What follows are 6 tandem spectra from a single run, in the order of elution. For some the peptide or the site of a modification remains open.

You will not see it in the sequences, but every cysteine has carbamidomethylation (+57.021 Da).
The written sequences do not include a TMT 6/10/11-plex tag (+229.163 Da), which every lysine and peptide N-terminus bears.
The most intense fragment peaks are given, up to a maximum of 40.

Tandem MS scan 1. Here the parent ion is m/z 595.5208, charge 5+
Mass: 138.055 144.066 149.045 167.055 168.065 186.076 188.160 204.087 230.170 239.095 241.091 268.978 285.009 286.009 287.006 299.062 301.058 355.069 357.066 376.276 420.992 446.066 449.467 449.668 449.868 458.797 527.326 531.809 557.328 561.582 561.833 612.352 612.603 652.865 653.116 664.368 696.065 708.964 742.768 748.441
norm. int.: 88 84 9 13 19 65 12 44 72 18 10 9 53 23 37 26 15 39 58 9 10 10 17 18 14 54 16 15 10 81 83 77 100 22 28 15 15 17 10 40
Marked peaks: -
Peptide candidates: unknown

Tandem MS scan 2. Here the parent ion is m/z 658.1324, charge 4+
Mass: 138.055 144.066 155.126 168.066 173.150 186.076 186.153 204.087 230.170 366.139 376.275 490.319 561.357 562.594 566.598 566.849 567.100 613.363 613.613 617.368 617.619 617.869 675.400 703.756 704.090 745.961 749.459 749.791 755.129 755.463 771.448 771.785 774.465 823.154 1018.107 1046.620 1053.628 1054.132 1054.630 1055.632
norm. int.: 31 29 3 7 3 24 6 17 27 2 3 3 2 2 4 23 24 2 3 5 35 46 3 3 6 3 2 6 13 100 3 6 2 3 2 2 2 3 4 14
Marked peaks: y1 (376.275) | y2 (490.319) | y3 (561.357) | y4 (675.400) | y5 (774.465) | b7++ (745.961) | HexNAc fragment oxonium (138.055) | HexNAc fragment oxonium (144.066) | HexNAc-2H2O oxonium (168.066) | HexNAc-H2O oxonium (186.076) | HexNAc oxonium (204.087) | HexHexNAc oxonium (366.139) | Y0++++ (566.849) | Y1++++ (617.619) | Y0+++ (755.463) | Y1+++ (823.154) | whole tag (230.170) | Y0++++ 13C (567.100) | Y1++++ 13C (617.869)
Peptide candidates:
1. TKTQSKEVNANK with O-linked sugar of composition HexNAc1Hex1 (+365.132 Da) (unlocalised), 90%

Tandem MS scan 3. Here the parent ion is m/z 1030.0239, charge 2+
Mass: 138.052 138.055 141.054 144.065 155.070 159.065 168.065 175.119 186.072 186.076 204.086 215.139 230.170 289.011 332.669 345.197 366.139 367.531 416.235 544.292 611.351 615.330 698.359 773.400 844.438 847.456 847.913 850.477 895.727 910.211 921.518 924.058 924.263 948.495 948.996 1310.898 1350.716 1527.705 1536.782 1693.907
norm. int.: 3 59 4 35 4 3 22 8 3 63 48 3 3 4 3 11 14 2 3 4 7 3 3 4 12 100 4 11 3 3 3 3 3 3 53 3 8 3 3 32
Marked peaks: y1 (175.119) | y5 (611.351) | y8 (850.477) | y9 (921.518) | b1 (345.197) | b2 (416.235) | b3 (544.292) | b4 (615.330) | b6 (773.400) | b7 (844.438) | HexNAc fragment oxonium (138.055) | HexNAc fragment oxonium (144.065) | HexNAc-2H2O oxonium (168.065) | HexNAc-H2O oxonium (186.076) | HexNAc oxonium (204.086) | HexHexNAc oxonium (366.139) | Y0++ (847.456) | Y1++ (948.996) | Y0 (1693.907) | whole tag (230.170)
Peptide candidates:
1. DAQAS[Glycan:O-HexNAc1Hex1]AAPAAPLPER, 90%
Error: +0.6 ppm; Backbone bonds with an ion: 8 of 14

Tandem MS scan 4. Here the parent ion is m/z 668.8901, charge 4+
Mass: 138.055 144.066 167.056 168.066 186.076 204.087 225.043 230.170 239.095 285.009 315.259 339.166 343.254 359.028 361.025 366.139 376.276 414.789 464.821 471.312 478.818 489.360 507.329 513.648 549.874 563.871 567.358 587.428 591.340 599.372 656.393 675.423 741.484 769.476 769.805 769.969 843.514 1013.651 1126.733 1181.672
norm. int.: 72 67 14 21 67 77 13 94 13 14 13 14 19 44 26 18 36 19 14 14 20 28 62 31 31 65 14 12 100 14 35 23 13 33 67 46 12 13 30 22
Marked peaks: y1 (376.276) | y2 (489.360) | y4 (675.423) | y6 (843.514) | y10 (1181.672) | y10++ (591.340) | b1 (587.428) | b3++ (414.789) | b4++ (478.818) | b5 (1013.651) | b5++ (507.329) | b6 (1126.733) | b6++ (563.871) | HexNAc fragment oxonium (138.055) | HexNAc fragment oxonium (144.066) | HexNAc-2H2O oxonium (168.066) | HexNAc-H2O oxonium (186.076) | HexNAc oxonium (204.087) | HexHexNAc oxonium (366.139) | Y0+++ (769.805) | internal PPSG (339.166) | whole tag (230.170)
Peptide candidates:
1. KLQQGIPPS[Glycan:O-HexNAc1Hex1]GPAGELK, 90%
Error: +2.3 ppm; Backbone bonds with an ion: 9 of 15

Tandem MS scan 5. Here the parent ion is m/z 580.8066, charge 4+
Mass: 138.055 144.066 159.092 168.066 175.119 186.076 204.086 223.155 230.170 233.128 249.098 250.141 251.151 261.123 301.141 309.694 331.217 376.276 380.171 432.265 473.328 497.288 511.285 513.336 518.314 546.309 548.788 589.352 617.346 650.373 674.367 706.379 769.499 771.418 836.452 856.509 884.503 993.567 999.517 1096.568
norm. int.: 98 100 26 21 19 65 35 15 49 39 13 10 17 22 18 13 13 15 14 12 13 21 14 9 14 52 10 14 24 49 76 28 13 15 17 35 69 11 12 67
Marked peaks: y1 (175.119) | y5 (650.373) | y6 (836.452) | y7 (999.517) | y8 (1096.568) | y8++ (548.788) | b1 (331.217) | b2 (432.265) | b3 (546.309) | b4 (617.346) | b5 (674.367) | b6 (771.418) | b7 (884.503) | b8++ (511.285) | a3 (518.314) | a4 (589.352) | a7 (856.509) | HexNAc fragment oxonium (138.055) | HexNAc fragment oxonium (144.066) | HexNAc-2H2O oxonium (168.066) | HexNAc-H2O oxonium (186.076) | HexNAc oxonium (204.086) | Y0+++ (706.379) | internal LH-CO (223.155) | internal PY-CO (233.128) | internal LH (251.151) | internal PY (261.123) | imm W (159.092) | whole tag (230.170)
Peptide candidates:
1. TTNAGPLHPYWPQHLR with O-linked sugar of composition HexNAc1 (+203.079 Da); the site is not settled, 90%

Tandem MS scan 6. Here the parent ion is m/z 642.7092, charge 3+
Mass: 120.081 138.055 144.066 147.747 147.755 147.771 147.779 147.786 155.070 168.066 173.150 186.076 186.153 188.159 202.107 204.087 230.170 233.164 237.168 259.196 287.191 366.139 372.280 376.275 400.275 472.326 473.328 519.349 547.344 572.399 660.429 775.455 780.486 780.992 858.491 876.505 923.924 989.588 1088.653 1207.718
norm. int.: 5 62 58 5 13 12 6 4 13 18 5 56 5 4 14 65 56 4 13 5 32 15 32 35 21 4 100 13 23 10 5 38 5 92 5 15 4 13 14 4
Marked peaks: y1 (376.275) | y2 (473.328) | y2++ (237.168) | y3 (572.399) | b1 (287.191) | b2 (400.275) | b3 (547.344) | b4 (660.429) | b5 (775.455) | b6 (876.505) | b7 (989.588) | b8 (1088.653) | b6-H2O (858.491) | a1 (259.196) | a2 (372.280) | a3 (519.349) | HexNAc fragment oxonium (138.055) | HexNAc fragment oxonium (144.066) | HexNAc-2H2O oxonium (168.066) | HexNAc-H2O oxonium (186.076) | HexNAc oxonium (204.087) | HexHexNAc oxonium (366.139) | Y0++ (780.992) | imm F (120.081) | whole tag (230.170)
Peptide candidates:
1. GIFLDT[Glycan:O-HexNAc1Hex1]IVPK, 90%
Error: +2.2 ppm; Backbone bonds with an ion: 9 of 9

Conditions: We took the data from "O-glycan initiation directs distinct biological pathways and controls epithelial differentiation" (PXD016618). Sample: Homo sapiens. The study asks which biological pathways depend on each of the three main O-glycan initiating enzymes (GalNAc-T1, T2, T3) in keratinocytes. Isogenic HaCaT knockout lines were compared with wild type using transcriptomics, phosphoproteomics and differential O-glycoproteomics. These runs are high pH fractions of one TMT10plex-labelled mix of wild type and knockout clones, enriched for O-glycopeptides by Jacalin lectin. Reduction, alkylation, tryptic digestion, neuraminidase desialylation, TMT10plex labelling of wild type and GALNT1/2/3 knockout clones, Jacalin lectin weak affinity enrichment, high pH fractionation; nanoLC on Orbitrap Fusion with HCD/ETD fragmentation. Recorded for this sample: run type: fraction series; strain: HaCaT; material: keratinocyte cell line; extract: Jacalin lectin enriched desialylated O-glycopeptides; method: TMT10plex, Orbitrap Fusion, HCD/ETD; mixed conditions: wild type, GALNT1 knockout, GALNT2 knockout, GALNT3 knockout (three clones each); fraction: high pH fraction 7. Proteolysis was carried out with trypsin.